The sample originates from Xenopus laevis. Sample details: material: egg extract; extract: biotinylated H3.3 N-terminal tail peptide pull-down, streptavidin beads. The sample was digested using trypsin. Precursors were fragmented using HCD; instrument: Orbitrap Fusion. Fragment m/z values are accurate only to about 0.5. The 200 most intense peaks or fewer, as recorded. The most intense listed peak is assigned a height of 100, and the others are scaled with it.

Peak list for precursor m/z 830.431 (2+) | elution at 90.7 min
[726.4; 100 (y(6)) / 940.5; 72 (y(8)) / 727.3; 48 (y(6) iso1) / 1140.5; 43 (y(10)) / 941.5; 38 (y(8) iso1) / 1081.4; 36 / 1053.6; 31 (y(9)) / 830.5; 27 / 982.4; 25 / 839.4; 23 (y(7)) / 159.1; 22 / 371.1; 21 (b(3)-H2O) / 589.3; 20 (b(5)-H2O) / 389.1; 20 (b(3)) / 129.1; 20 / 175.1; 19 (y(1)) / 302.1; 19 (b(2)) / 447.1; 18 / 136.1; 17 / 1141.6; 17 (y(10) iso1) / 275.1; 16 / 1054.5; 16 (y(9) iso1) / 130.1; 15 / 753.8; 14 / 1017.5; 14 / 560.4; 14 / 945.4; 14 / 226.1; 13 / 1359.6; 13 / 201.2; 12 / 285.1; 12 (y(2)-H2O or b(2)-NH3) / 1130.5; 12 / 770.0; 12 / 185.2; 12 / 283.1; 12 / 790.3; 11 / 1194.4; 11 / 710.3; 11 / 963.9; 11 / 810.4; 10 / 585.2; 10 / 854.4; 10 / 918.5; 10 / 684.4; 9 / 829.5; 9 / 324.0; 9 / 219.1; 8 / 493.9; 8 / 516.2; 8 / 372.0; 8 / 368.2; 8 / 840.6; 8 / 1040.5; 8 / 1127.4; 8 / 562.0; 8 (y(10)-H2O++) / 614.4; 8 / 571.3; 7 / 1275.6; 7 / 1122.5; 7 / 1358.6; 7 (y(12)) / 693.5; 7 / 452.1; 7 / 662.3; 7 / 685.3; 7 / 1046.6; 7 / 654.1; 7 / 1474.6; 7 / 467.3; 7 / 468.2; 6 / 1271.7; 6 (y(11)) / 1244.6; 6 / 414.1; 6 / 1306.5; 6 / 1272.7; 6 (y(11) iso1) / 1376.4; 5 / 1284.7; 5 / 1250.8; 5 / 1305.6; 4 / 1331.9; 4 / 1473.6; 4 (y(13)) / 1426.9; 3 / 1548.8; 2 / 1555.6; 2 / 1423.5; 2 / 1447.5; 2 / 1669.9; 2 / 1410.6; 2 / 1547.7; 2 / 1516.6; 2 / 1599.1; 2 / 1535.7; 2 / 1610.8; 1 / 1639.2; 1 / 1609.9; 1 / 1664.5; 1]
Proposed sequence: WDSMSITLPQVVQR (prob. 99%)
Modifications: none
Monoisotopic mass: 1658.8450 Da
Bond coverage: 9 of 13
Neutral mass: 1658.847 Da